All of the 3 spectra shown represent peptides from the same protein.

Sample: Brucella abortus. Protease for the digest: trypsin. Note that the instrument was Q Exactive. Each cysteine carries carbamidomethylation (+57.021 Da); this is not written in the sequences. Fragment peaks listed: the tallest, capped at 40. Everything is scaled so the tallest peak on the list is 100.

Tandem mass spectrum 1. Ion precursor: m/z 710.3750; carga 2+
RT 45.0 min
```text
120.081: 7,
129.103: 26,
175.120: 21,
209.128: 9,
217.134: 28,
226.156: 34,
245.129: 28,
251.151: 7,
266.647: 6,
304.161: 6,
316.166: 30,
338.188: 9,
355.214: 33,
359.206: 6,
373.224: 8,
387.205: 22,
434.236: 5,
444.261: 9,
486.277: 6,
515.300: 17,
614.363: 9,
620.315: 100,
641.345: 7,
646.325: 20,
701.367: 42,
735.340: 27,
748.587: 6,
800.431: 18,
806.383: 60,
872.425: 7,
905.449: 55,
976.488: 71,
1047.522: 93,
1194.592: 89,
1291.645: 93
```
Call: KPFAAVADWGTTR
Probability: 99%
Interpreted peaks:
y1: 175.120
y4: 434.236
y5: 620.315
y6: 735.340
y7: 806.383
y8: 905.449
y9: 976.488
y10: 1047.522
y11: 1194.592
y12: 1291.645
y12(2+): 646.325
b2: 226.156
b3: 373.224
b4: 444.261
b5: 515.300
b6: 614.363
b8: 800.431
y3-H2O: 359.206
b2-NH3: 209.128
b3-H2O: 355.214
prec-H2O(2+): 701.367
int. PF-CO: 217.134
int. PF: 245.129
int. PFA: 316.166
int. PFAA: 387.205
imm F: 120.081

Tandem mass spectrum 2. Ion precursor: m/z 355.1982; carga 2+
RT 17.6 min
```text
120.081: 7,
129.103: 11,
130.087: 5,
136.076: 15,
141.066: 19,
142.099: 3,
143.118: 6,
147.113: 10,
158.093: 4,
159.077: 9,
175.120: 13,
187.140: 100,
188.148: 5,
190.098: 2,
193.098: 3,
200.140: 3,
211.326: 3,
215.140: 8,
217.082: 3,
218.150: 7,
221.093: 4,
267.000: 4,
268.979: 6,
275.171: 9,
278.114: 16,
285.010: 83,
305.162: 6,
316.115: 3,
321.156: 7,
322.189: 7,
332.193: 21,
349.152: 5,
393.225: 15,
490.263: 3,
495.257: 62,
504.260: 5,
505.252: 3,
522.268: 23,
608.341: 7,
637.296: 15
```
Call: TLYGGAK
Probability: 99%
Interpreted peaks:
y1: 147.113
y2: 218.150
y3: 275.171
y4: 332.193
y5: 495.257
y6: 608.341
b2: 215.140
y1-H2O: 129.103
y1-NH3: 130.087
y2-H2O: 200.140
int. YGG: 278.114
int. YGGA: 349.152
imm Y: 136.076

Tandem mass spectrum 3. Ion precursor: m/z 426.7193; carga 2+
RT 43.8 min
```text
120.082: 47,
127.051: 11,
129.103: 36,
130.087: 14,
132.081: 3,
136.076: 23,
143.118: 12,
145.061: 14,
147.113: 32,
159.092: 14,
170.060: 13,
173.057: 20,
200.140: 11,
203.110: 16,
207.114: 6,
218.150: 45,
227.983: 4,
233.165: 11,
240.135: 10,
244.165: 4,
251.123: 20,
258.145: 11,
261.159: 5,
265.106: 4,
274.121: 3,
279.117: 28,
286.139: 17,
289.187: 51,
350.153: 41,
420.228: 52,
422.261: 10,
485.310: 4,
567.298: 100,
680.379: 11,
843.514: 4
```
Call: DGLFMAAK
Probability: 99%
Interpreted peaks:
y1: 147.113
y2: 218.150
y3: 289.187
y4: 420.228
y5: 567.298
y6: 680.379
b2: 173.057
b3: 286.139
y1-H2O: 129.103
y1-NH3: 130.087
y2-H2O: 200.140
a2: 145.061
a3: 258.145
int. LF-CO: 233.165
int. FM-CO: 251.123
int. LF: 261.159
int. MAA: 274.121
int. FM: 279.117
int. FMA: 350.153
imm F: 120.082

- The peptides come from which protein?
  DgoK, 2-dehydro-3-deoxygalactonokinase (dgoK, Q579F6).

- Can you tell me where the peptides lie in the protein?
  KPFAAVADWGTTR (6-18), TLYGGAK (252-258), DGLFMAAK (294-301).

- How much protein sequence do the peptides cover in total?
  28 of its 309 residues (9%).